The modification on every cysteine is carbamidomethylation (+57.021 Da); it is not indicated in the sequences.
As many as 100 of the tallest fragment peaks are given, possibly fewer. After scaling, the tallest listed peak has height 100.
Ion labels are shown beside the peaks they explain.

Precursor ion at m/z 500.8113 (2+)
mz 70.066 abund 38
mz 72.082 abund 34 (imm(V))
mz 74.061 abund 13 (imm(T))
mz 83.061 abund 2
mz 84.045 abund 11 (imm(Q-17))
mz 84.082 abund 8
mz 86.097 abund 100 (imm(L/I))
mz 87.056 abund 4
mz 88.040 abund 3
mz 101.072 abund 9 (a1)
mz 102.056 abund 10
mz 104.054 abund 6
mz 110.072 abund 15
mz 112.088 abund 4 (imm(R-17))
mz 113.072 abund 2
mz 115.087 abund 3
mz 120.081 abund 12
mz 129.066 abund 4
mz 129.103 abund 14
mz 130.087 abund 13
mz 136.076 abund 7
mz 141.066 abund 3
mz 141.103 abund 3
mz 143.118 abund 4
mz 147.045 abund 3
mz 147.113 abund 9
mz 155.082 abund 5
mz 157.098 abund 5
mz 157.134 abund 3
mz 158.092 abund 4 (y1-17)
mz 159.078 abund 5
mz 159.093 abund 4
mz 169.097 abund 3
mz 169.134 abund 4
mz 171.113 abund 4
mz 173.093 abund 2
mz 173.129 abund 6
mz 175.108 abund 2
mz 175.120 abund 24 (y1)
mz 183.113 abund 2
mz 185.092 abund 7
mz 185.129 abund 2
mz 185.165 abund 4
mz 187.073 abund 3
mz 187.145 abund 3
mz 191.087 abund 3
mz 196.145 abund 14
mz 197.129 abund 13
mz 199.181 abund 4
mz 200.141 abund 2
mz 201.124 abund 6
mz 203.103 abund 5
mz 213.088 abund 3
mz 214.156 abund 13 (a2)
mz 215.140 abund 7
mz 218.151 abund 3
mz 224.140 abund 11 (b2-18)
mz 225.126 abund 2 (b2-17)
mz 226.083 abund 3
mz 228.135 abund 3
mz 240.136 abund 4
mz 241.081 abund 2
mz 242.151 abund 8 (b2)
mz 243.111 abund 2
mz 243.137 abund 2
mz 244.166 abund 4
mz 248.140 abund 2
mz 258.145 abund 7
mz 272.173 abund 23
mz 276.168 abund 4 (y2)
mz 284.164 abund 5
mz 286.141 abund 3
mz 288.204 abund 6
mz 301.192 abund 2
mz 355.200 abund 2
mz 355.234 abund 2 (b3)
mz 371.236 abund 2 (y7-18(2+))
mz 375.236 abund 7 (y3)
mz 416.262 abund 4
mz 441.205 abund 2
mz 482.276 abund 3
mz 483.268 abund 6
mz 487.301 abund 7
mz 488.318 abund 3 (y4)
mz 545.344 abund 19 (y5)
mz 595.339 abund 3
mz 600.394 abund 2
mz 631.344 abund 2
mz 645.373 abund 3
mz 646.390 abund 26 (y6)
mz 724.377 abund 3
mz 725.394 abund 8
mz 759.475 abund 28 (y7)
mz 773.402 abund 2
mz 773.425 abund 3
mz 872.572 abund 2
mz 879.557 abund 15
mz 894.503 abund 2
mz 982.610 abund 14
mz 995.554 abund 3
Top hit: QLLTGLVTR
Estimated probability: 99%
Theoretical neutral mass: 999.6077 Da
Mass error: +0.4 ppm
Explained intensity: 42%
Bonds covered: 7 of 8
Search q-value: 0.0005
Protein match: Yip1 domain protein (SRIMR7_20680, A0ABY3Z3N5)
Location: 159-167

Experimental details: Sample: Streptomyces rimosus subsp. rimosus. Conditions of this sample: material: cells. Proteolysis: trypsin. MS instrument: Q Exactive HF. Fragment m/z values are singly charged equivalents where a charge could be assigned, and as recorded otherwise.